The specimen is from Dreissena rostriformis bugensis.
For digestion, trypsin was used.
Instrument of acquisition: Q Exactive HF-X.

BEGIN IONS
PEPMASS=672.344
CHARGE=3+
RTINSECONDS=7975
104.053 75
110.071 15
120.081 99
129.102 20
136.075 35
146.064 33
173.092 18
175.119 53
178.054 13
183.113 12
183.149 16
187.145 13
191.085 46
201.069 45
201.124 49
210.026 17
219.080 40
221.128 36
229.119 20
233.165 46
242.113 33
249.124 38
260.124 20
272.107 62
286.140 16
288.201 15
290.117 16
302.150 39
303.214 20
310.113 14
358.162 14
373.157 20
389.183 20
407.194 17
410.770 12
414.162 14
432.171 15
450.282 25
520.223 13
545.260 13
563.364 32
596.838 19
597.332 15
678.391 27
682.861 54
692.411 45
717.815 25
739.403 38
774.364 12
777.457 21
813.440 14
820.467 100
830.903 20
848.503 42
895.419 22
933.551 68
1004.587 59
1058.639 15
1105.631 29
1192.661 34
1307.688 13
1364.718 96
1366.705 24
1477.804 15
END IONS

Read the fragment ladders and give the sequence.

The uncharged mass of the precursor at m/z 672.344 (3+) is 2014.010 Da.

Stepping through the y ions from the C-terminus, beginning from water plus a proton (19.018):
y1 175.119: +156.101 = R
y2 303.214: +128.095 = K
y3 450.282: +147.068 = F
y4 563.364: +113.082 = L/I
y5 692.411: +129.047 = E
y6 820.467: +128.056 = Q
y7 933.551: +113.084 = L/I
y8 1004.587: +71.036 = A
y9 1105.631: +101.044 = T
y10 1192.661: +87.030 = S
y11 1307.688: +115.027 = a gap consistent with D
y12 1364.718: +57.030 = G
y13 1477.804: +113.086 = L/I
From: last y ion; to: whole peptide (MH+); difference: 537.21 = a gap, left open

b series, read from the N-terminus, beginning at a proton (1.007):
b2 219.080: +218.073 = possibly A + M(+15.99), or M + S (order not shown)
b3 290.117: +71.037 = A

Across the two ladders, b 290.117 to the complement of y 1477.804: 248.10 = possibly F + T (order not shown)

Combined: [gap 218.073]A[gap 248.10]LG[gap 115.027]STALQELFKR. These steps give only the mass of each gap. Mass does not tell L from I, so L stands for either.

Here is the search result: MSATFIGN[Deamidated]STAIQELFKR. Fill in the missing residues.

MS accounts for the 218.073 gap (calc. 218.073).
TF accounts for the 248.10 gap (calc. 248.116).
N[Deamidated] accounts for the 115.027 gap (calc. 115.027).
The whole peptide comes to 2014.019 Da, against 2014.010 measured.

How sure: 98%
Interpreted peaks: 175.119 y1, 303.214 y2, 450.282 y3, 563.364 y4, 692.411 y5, 820.467 y6, 933.551 y7, 1004.587 y8, 1105.631 y9, 1192.661 y10, 596.838 y10++, 1307.688 y11, 1364.718 y12, 682.861 y12++, 1477.804 y13, 739.403 y13++, 219.080 b2, 290.117 b3, 201.069 b2-H2O, 272.107 b3-H2O, 373.157 b4-H2O, 520.223 b5-H2O, 191.085 a2, 173.092 internal AT, 221.128 internal TF-CO, 242.113 internal SAT-H2O, 249.124 internal TF, 260.124 internal SAT, 286.140 internal IGN[Deamidated], 407.194 internal SATF, 104.053 imm. M, 120.081 imm. F